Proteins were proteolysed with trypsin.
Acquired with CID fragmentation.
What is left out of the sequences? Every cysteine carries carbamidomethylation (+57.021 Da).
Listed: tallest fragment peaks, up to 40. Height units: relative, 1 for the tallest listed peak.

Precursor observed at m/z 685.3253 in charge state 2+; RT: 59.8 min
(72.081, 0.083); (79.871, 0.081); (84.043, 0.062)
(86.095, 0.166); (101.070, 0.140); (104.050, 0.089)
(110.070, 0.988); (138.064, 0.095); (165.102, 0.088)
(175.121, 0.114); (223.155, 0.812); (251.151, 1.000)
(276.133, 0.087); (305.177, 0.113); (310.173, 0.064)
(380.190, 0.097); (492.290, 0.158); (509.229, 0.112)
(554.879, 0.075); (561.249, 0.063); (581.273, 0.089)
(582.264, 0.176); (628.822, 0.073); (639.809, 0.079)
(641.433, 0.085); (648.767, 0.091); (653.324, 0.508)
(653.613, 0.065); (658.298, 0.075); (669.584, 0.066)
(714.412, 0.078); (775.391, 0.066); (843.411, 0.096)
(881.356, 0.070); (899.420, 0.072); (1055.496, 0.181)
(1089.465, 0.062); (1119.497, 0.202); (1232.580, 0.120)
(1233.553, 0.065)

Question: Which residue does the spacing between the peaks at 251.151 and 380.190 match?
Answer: The peaks are 129.039 apart, matching glutamate (E) with residue mass 129.043.

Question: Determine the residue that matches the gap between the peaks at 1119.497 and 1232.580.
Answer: With a residue mass of 113.084, leucine or isoleucine (L/I) matches the gap of 113.083.

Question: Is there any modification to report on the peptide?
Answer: Yes, the peptide bears oxidation on M4.

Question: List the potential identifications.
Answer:
- HIEM(ox)GMYGIFR	0.95

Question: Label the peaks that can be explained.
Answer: 84.043 = immonium E-H2O; 86.095 = immonium L/I; 104.050 = immonium M; 110.070 = immonium H; 175.121 = y1; 223.155 = a2; 251.151 = b2; 380.190 = b3; 492.290 = y4; 653.324 = precursor-CH4SO++; 843.411 = y7; 1055.496 = y9-CH4SO; 1119.497 = y9; 1232.580 = y10

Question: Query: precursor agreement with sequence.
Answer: The m/z calculates to 685.3232, so the error is +3.1 ppm.

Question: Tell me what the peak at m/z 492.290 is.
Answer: Peak at m/z 492.290, assigned y4: the last 4 residues (GIFR), charge 1+.